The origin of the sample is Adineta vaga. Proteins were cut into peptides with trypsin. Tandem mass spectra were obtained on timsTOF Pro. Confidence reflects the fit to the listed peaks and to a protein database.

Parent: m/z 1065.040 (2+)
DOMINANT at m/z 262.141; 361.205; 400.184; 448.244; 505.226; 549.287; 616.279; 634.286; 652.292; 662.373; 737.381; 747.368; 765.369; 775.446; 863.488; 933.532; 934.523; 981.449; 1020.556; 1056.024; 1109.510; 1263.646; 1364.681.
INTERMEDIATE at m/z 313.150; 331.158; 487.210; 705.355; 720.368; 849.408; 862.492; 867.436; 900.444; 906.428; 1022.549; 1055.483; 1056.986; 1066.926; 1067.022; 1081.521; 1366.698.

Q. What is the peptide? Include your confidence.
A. TAASSSFITDGASASLVTSVEK (prob. 99%)

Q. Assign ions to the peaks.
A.
m/z 313.150: b4-H2O
m/z 331.158: b4
m/z 400.184: b5-H2O
m/z 487.210: b6-H2O
m/z 505.226: b6
m/z 634.286: b7-H2O
m/z 652.292: b7
m/z 662.373: y6
m/z 737.381: a8
m/z 747.368: b8-H2O
m/z 765.369: b8
m/z 775.446: y7
m/z 862.492: y8
m/z 933.532: y9
m/z 981.449: b10
m/z 1020.556: y10
m/z 1056.024: precursor-H2O^2
m/z 1081.521: a12
m/z 1109.510: b12
m/z 1263.646: y13
m/z 1364.681: y14